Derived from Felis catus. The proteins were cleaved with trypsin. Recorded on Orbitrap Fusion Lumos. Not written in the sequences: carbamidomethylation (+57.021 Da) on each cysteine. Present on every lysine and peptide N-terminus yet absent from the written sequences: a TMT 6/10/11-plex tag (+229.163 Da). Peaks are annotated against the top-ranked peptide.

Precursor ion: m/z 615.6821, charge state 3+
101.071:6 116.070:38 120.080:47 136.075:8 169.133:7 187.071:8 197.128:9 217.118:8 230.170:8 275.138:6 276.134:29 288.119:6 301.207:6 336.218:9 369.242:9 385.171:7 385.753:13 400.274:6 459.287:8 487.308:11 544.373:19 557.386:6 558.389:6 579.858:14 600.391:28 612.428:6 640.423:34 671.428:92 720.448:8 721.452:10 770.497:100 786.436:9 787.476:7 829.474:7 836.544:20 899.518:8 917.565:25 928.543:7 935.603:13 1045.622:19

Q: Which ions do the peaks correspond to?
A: y1 +P at 116.070 | y2 +T at 217.118 | b1 +A at 301.207 | b2 +V at 400.274 | b3 +S at 487.308 | b4 +L at 600.391 | b5 +A at 671.428 | b6 +V at 770.497 | b7 +F at 917.565 | b8 +Q at 1045.622 | y4-H2O at 385.171 | internal GE at 187.071 | internal FQ at 276.134 | internal GET at 288.119 | imm Q at 101.071 | imm F at 120.080 | intact tag at 230.170

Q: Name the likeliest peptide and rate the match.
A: AVSLAVFQLAGGVGETP
Estimated probability: 99%
Runners-up: nothing close